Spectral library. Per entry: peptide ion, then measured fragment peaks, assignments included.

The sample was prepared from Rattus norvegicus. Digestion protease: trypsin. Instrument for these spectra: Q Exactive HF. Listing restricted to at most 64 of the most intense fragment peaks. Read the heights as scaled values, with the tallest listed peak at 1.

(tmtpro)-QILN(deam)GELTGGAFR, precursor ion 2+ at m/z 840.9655
110.071 (0.036) 120.081 (0.049)[imm F]
136.076 (0.036) 158.092 (0.017)[y1-NH3+]
159.092 (0.019) 175.119 (0.072)[y1+]
201.123 (0.016) 230.170 (0.080)
233.180 (0.028) 305.161 (0.026)[y2-NH3+]
305.214 (0.065)[whole tag] 323.225 (0.043)
348.257 (0.012) 388.288 (0.019)
404.283 (0.012) 405.278 (0.029)[a1+]
418.299 (0.036) 433.273 (0.141)[b1+]
451.320 (0.082) 507.268 (0.025)[y5+]
517.364 (0.051) 546.357 (0.066)[b2+]
564.403 (0.018) 565.367 (0.014)
608.315 (0.024)[y6+] 659.442 (0.043)[b3+]
674.416 (0.034) 693.426 (0.024)
721.399 (0.076)[y7+] 724.385 (0.017)
732.495 (0.024) 773.484 (0.020)
774.468 (0.119)[b4+] 818.953 (0.015)
831.494 (0.014)[b5+] 831.960 (0.030)[p-H2O++]
844.521 (0.028) 871.521 (0.025)
877.458 (0.013) 907.463 (0.571)[y9+]
943.589 (0.012) 960.533 (0.086)[b6+]
988.589 (0.013) 1022.490 (0.085)[y10+]
1073.617 (0.033)[b7+] 1135.574 (0.118)[y11+]
1174.667 (0.020)[b8+] 1248.659 (0.121)[y12+]
1288.709 (0.013)[b10+] 1359.745 (0.015)[b11+]
1376.718 (0.031) 1448.753 (0.038)
1451.762 (0.053) 1463.759 (0.014)
1475.759 (0.012) 1480.778 (0.028)
1502.765 (0.058) 1506.782 (0.117)
1519.786 (0.487) 1524.803 (0.874)
1548.786 (0.057) 1553.802 (0.029)
1663.899 (0.031) 1679.920 (1.000)
Probability: 99%

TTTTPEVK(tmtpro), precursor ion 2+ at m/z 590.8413
110.071 (0.014) 112.075 (0.015)
139.086 (0.015) 141.066 (0.013)
157.097 (0.087) 159.076 (0.025)
167.081 (0.018) 171.112 (0.017)[internal TP-CO]
175.107 (0.160)[a2+] 175.119 (0.011)
183.112 (0.011) 185.092 (0.292)[b2-H2O+]
199.107 (0.111)[internal TP] 203.102 (0.178)[b2+]
224.103 (0.020) 227.102 (0.189)[internal PE]
230.170 (0.038) 233.180 (0.012)
240.134 (0.023) 242.113 (0.031)
259.125 (0.014) 268.129 (0.169)
270.108 (0.022) 286.139 (0.164)[b3-H2O+]
305.214 (0.039)[whole tag] 325.150 (0.024)
326.170 (0.039)[internal PEV] 328.150 (0.019)[internal TPE]
341.181 (0.018) 343.160 (0.015)
351.165 (0.019) 359.191 (0.012)
369.176 (0.042) 387.187 (0.111)[b4-H2O+]
388.287 (0.031) 451.319 (0.379)[y1+]
471.782 (0.030) 547.322 (0.017)
550.387 (0.357)[y2+] 661.420 (0.040)[y3-H2O+]
679.430 (0.203)[y3+] 689.414 (0.012)
719.430 (0.010) 740.461 (0.014)
758.472 (0.035)[y4-H2O+] 775.479 (0.013)
776.482 (1.000)[y4+] 859.519 (0.016)[y5-H2O+]
877.529 (0.059)[y5+] 916.540 (0.020)
978.578 (0.024)[y6+]
Probability: 99%